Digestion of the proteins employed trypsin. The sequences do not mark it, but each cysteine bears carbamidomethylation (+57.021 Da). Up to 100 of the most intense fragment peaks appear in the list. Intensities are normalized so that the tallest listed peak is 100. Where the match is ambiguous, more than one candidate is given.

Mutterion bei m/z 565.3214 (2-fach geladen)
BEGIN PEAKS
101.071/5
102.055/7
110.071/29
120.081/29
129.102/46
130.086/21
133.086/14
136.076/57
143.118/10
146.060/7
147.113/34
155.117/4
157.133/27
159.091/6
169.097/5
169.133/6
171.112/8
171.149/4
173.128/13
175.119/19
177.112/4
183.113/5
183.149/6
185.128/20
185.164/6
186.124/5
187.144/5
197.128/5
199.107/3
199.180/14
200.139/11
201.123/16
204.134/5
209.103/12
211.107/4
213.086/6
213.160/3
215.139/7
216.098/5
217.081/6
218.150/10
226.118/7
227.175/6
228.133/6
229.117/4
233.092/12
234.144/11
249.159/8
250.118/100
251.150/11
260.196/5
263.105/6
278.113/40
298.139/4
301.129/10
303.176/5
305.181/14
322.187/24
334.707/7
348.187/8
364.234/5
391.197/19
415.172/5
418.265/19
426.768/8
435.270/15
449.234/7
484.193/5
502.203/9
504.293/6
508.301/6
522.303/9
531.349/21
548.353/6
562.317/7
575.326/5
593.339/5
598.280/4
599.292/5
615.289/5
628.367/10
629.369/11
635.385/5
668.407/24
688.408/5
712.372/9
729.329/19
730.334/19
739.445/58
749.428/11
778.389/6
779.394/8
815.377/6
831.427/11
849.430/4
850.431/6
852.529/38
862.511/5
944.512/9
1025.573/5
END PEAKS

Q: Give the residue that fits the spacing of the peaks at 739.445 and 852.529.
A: Here the gap is 113.084, a match for leucine or isoleucine (L/I) with its residue mass of 113.084.

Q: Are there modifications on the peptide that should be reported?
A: No, none to report.

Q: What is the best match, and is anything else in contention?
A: NYIAHILSAK, 0.99

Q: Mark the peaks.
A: {"y1": 147.113, "y2": 218.150, "y3": 305.181, "y4": 418.265, "y5": 531.349, "y6": 668.407, "y6++": 334.707, "y7": 739.445, "y8": 852.529, "y8++": 426.768, "y9++": 508.301, "b2": 278.113, "b3": 391.197, "b5": 599.292, "b6": 712.372, "y1-H2O": 129.102, "y1-NH3": 130.086, "y2-H2O": 200.139, "y2-NH3": 201.123, "a2": 250.118, "int(IA-CO)": 157.133, "int(IA)": 185.128, "int(IL-CO)": 199.180, "int(AH)": 209.103, "int(IL)": 227.175, "int(HI)": 251.150, "int(IAH)": 322.187, "int(HIL)": 364.234, "int(IAHI)": 435.270, "imm(H)": 110.071, "imm(Y)": 136.076}

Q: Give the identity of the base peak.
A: The ion a2 gives the peak at m/z 250.118; it corresponds to the first 2 residues (NY), charge 1+, minus CO.